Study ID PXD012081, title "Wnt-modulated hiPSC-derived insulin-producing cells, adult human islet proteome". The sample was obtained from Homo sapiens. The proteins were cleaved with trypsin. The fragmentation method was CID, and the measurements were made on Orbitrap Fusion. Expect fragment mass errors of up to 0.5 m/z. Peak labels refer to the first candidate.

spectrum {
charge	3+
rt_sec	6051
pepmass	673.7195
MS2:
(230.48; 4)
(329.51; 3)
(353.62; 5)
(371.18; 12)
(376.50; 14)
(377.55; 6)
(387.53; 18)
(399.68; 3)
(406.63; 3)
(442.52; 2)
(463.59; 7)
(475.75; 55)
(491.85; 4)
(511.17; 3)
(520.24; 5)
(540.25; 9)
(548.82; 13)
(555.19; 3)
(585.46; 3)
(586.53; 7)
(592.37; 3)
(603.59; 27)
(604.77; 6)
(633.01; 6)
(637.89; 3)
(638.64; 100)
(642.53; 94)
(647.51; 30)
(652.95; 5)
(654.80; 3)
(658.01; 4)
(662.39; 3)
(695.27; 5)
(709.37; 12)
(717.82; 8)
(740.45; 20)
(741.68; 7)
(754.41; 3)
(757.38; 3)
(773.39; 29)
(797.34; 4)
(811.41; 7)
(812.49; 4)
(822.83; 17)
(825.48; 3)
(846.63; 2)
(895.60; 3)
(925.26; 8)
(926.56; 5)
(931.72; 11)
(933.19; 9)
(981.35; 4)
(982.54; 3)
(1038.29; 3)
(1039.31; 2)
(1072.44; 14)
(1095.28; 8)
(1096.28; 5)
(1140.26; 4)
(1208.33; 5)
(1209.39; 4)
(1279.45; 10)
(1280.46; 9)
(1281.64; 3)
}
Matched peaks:
- y1, 376.50
- y4, 740.45
- y4++, 371.18
- y5, 811.41
- b2, 540.25
- b4, 797.34
- b5, 925.26
- b9, 1279.45
- b10++, 709.37
- b11++, 773.39
- b12++, 822.83
- y3 or y9-NH3++, 603.59
- y5 13C, 812.49
- b9 13C, 1280.46
Assignment: [+229.1629]-FYEQQLGLAHQVK[+229.1629] (99%)
Modifications: a TMT 6/10/11-plex tag on the N-terminus and a TMT 6/10/11-plex tag on K13
Molecular formula: C88[13C]8H149N21[15N]2O24
Calculated monoisotopic mass: 2018.1355 Da
Precursor mass error: +0.6 ppm
Bonds covered: 8 of 12
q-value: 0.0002
Protein match: Tetratricopeptide repeat protein 28 (TTC28, Q96AY4)
Protein positions: 736-748
Observed mass: 2018.137 Da
Order not fixed by the main ion series: F1-Y2, E3-Q4, L6-L8